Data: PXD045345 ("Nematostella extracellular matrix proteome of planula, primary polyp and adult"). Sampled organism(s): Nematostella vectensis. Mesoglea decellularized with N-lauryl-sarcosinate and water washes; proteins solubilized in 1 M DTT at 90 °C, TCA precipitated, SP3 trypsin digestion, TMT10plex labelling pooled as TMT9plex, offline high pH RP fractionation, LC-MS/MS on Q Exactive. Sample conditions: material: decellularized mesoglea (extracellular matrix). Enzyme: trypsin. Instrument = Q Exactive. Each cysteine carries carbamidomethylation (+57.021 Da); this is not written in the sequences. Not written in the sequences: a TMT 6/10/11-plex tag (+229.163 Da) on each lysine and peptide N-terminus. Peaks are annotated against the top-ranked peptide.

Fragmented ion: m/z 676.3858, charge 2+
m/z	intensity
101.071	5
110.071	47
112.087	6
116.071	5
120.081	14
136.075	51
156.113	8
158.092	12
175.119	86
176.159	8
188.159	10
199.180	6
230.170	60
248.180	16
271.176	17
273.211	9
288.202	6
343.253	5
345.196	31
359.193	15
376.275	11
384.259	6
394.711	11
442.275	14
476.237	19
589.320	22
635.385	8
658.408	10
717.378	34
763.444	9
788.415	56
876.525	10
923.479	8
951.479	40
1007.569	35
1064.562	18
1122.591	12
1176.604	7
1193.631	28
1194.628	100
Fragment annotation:
175.119  y1
288.202  y2
635.385  y5
763.444  y6
876.525  y7
1007.569  y8
345.196  b1
476.237  b2
589.320  b3
717.378  b4
788.415  b5
951.479  b6
1064.562  b7
158.092  y1-NH3
271.176  y2-NH3
384.259  y3-NH3
923.479  a6
101.071  imm(Q)
112.087  imm(R-NH3)
136.075  imm(Y)
230.170  cleaved tag
Proposed sequence: DMLQAYLLR
Probability correct: 0.99
Alternative assignments: none found
Modified residues: only the fixed ones
Formula: C58[13C]4H103N14[15N]O16S
Cleavages seen: 8 of 8
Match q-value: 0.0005
Observed mass: 1350.757 Da
Order taken from the database: none